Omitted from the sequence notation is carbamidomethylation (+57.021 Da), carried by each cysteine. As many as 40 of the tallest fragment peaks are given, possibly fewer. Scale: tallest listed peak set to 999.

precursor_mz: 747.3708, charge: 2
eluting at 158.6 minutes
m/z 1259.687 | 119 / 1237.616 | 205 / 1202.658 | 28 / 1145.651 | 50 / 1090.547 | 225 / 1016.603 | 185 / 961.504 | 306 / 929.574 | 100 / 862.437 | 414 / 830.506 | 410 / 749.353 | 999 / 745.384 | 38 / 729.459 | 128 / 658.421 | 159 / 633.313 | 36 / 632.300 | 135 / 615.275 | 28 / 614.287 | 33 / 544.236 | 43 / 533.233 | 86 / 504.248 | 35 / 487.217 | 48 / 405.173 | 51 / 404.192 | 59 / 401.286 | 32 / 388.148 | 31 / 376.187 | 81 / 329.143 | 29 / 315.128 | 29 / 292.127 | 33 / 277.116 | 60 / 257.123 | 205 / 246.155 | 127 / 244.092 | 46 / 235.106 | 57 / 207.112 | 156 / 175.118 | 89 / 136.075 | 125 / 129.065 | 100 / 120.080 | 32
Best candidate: GAQFEVIPYQDAR
Match confidence: 0.99
Modifications: none
Precursor error: -2.7 ppm
Bonds covered: 8 of 12
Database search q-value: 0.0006
Measured neutral mass: 1492.727 Da
Explained peaks: 175.118 y1+; 246.155 y2+; 749.353 y6+; 862.437 y7+; 961.504 y8+; 1090.547 y9+; 1237.616 y10+; 129.065 b2+; 257.123 b3+; 404.192 b4+; 533.233 b5+; 632.300 b6+; 745.384 b7+; 614.287 b6-H2O+; 615.275 b6-NH3+; 244.092 internal QD; 277.116 internal FE; 315.128 internal QDA; 376.187 internal FEV; 405.173 internal QFE; 120.080 imm F; 136.075 imm Y
Further peaks fit a co-eluting peptide: AYGGESVTAGSILIR (2+, m/z 747.40): 235.106 b2+; 292.127 b3+; 401.286 y3+; 658.421 y6+; 729.459 y7+; 830.506 y8+; 929.574 y9+; 1016.603 y10+; 1145.651 y11+; 1259.687 y13+

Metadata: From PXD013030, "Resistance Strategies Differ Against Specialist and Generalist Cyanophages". Sample details: organism: Synechococcus; treatment: cyanophage infection. Enzyme used for proteolysis: trypsin. The measurements used Q Exactive as the mass spectrometer and HCD for fragmentation.